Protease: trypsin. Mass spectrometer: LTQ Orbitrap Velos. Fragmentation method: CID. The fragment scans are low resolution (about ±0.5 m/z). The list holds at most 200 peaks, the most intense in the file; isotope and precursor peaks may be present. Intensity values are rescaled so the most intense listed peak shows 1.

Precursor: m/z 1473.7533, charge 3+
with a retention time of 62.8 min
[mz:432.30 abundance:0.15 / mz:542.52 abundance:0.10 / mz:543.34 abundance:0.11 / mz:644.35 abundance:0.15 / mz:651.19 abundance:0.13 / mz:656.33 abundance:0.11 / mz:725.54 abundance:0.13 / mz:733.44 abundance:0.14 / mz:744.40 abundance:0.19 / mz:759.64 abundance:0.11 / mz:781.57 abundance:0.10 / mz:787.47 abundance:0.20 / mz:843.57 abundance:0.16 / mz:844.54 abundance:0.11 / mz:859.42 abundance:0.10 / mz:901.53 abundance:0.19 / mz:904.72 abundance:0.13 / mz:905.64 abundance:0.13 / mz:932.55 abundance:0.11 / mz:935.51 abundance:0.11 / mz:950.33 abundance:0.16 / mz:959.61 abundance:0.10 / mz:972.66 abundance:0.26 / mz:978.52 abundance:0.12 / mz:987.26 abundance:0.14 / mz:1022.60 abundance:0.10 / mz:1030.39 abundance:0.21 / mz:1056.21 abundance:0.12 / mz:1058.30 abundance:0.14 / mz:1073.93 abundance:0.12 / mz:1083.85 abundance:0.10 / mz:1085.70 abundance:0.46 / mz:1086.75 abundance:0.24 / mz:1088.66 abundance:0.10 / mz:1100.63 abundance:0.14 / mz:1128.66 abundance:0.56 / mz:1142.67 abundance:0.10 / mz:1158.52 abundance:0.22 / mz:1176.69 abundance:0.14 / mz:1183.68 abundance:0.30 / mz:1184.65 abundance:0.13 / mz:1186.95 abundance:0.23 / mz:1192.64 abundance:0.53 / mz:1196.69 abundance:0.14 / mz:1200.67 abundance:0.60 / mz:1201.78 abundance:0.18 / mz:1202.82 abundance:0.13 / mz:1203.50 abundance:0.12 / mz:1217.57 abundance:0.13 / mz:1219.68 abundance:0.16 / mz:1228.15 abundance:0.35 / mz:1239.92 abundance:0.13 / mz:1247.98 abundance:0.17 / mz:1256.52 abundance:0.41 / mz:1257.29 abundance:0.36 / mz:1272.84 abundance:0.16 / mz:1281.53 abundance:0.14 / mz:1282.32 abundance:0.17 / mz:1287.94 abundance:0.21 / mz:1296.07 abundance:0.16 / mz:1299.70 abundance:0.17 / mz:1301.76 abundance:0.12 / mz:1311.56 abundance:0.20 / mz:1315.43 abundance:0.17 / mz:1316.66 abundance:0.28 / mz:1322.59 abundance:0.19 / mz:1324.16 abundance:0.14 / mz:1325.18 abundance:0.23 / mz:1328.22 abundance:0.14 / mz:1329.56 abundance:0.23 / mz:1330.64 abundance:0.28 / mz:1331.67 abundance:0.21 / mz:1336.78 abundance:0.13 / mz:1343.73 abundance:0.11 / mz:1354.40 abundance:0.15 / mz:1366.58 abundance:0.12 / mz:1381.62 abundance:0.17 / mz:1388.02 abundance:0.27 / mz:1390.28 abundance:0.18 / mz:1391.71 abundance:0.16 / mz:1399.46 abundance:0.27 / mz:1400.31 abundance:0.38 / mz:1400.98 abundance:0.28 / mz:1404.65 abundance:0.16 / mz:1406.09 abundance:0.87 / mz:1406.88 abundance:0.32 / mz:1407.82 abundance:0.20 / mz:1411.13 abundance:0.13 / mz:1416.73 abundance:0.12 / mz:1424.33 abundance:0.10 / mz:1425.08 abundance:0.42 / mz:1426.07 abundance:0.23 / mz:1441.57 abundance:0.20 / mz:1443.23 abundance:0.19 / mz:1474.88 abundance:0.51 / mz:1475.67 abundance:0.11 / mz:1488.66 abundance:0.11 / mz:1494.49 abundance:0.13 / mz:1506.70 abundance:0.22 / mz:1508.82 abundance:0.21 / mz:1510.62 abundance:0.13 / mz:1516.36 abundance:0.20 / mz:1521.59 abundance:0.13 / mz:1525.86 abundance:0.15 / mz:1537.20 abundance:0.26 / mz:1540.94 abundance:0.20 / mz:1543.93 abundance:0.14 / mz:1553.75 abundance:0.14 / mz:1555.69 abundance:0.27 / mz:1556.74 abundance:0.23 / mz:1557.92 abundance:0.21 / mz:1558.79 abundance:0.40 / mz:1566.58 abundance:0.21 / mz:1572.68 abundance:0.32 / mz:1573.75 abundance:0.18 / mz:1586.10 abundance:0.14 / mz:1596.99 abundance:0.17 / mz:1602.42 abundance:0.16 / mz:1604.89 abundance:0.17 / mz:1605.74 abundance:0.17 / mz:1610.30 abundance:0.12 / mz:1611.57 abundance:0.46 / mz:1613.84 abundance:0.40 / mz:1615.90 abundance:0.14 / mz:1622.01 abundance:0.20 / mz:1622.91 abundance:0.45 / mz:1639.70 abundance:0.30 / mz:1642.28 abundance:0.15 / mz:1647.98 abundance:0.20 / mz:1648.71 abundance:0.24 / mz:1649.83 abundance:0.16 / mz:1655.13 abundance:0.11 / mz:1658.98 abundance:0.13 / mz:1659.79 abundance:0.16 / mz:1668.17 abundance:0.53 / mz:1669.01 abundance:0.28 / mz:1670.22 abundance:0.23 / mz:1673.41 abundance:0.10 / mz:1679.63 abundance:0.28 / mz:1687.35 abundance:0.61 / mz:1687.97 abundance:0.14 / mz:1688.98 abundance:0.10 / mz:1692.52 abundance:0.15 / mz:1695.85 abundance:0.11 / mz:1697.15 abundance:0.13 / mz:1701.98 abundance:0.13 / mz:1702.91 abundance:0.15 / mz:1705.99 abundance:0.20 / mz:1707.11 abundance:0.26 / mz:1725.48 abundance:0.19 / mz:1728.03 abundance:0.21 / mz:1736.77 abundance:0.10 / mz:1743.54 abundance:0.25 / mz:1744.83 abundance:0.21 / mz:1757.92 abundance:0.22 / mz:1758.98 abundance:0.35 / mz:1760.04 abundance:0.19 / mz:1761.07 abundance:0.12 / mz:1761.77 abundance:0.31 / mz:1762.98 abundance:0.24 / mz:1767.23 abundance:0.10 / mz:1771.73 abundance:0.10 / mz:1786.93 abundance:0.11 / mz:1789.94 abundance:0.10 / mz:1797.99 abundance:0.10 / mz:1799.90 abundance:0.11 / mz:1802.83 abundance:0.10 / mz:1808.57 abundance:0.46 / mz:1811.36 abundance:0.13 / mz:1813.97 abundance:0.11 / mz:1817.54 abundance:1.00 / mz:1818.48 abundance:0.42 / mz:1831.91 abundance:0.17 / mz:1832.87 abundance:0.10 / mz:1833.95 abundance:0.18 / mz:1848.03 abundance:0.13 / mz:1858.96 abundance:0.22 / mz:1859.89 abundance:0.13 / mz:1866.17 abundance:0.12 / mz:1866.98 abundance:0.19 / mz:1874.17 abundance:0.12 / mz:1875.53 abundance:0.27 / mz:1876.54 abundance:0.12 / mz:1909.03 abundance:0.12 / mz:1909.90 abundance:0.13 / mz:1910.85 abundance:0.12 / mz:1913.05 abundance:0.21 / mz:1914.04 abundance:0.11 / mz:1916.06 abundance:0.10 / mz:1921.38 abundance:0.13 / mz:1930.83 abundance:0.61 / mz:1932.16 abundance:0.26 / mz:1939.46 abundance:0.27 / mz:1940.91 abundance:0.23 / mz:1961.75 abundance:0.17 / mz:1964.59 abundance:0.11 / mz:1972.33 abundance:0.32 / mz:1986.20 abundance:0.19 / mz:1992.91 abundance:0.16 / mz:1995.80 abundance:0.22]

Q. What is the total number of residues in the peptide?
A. A total of 39 residues.

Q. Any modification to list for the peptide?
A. No reportable modification.

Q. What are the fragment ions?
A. 432.30 [y3 +WVK]; 901.53 [y7]; 972.66 [y8 +A]; 1085.70 [y9 +L]; 1200.67 [y10 +D]; 1572.68 [y13 +QED]; 1757.92 [y15 +GK]; 1858.96 [y16 +T]; 1972.33 [y17 +L]; 1228.15 [y22^2+]; 1256.52 [y23^2+ +G]; 1558.79 [y28^2+]; 1687.35 [y30^2+ +EQ]; 1743.54 [y31^2+ +L]; 1406.09 [y37^3+]; 1176.69 [b10]; 1391.71 [b12 +QS]; 1648.71 [b14 +EQ]; 1761.77 [b15 +L]; 1909.03 [b16 +F]; 1424.33 [b26^2+]; 1668.17 [b30^2+]; 1930.83 [b35^2+]; 787.47 [y6 or b7]; 1086.75 [y9 13C]; 1201.78 [y10 13C]; 1573.75 [y13 13C]; 1649.83 [b14 13C]; 1859.89 [y16 13C]; 1909.90 [b16 13C]

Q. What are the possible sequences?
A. GFPIKEDFLEQSEQLFGAKPVSLTGKQEDDLANINQWVK
Posterior probability: 99%
Also possible: none found

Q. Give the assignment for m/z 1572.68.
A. The signal at m/z 1572.68 is annotated y13: the last 13 residues (QEDDLANINQWVK), charge 1+.

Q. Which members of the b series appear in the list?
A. b10, b12, b14, b15, b16, b26, b30 and b35.

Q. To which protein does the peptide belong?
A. Alpha-2-antiplasmin (SERPINF2, P08697), residues 171 to 209.